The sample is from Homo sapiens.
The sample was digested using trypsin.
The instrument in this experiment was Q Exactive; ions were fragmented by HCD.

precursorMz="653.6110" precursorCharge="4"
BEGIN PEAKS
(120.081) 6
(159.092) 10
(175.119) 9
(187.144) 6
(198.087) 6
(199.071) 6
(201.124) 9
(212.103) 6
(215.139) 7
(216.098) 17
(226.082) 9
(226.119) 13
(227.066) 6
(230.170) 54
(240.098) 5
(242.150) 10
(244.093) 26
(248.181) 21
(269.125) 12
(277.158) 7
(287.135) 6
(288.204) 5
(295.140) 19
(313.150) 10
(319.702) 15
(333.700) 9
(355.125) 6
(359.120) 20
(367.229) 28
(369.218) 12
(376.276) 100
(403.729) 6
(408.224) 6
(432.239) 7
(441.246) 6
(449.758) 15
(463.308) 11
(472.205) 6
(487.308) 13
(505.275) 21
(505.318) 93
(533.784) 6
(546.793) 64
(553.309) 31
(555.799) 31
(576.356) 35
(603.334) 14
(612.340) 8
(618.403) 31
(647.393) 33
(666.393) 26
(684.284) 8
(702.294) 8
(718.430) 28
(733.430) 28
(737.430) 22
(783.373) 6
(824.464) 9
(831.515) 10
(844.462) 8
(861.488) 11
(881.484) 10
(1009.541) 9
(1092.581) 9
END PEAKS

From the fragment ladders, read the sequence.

For the precursor at m/z 653.6110 in charge state 4+, the neutral mass is 2610.415 Da.

Here is the y series, read from the C-terminus and starting from water plus a proton (19.018):
y1 376.276: +357.258 = K(+229.16)
y2 505.318: +129.042 = E
y3 618.403: +113.085 = L/I
y4 733.430: +115.027 = D
y5 861.488: +128.058 = Q
Intact peptide (MH+) less the final y ion: 1749.93 = a gap, left open

b ladder as read from the N-terminus, with a proton (1.007) as the base:
b1 367.229: +366.222 = H with the terminal +229.16
b2 553.309: +186.080 = W
b3 666.393: +113.084 = L/I
b4 737.430: +71.037 = A
b5 824.464: +87.034 = S
b6 881.484: +57.020 = G
b7 1009.541: +128.057 = Q

Given the precursor mass, the b ion at 1009.541 and the y ion at 861.488 break bonds that are 741.40 apart: a gap, left open

So far the sequence reads (+229.16)-HWLASGQ[gap 741.40]QDLEK(+229.16), with masses in place of the unread parts. Mass does not tell L from I, so L stands for either.

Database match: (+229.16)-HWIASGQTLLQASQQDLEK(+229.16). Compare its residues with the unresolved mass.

741.40 Da is TLLQASQ, whose residues add up to 741.402.
Whole peptide: calculated 2610.417 Da, measured 2610.415.

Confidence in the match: 99%
Peak labels:
376.276 → y1
505.318 → y2
546.793 → b8-H2O^2
230.170 → whole tag
618.403 → y3
555.799 → b8^2
553.309 → b2
733.430 → y4
367.229 → b1
666.393 → b3
244.093 → QD internal
737.430 → b4
505.275 → b7^2
216.098 → SQ internal
603.334 → b9-H2O^2
487.308 → y2-H2O
369.218 → b4^2
269.125 → GQT-H2O internal
861.488 → y5
159.092 → immonium W
881.484 → b6
242.150 → LQ internal
824.464 → b5
333.700 → b3^2
1092.581 → b8-H2O
1009.541 → b7
612.340 → b9^2
844.462 → y5-NH3
215.139 → TL internal
277.158 → b2^2
432.239 → b6-H2O^2
198.087 → SQ-H2O internal
441.246 → b6^2
287.135 → GQT internal
187.144 → TL-CO internal
403.729 → b5-H2O^2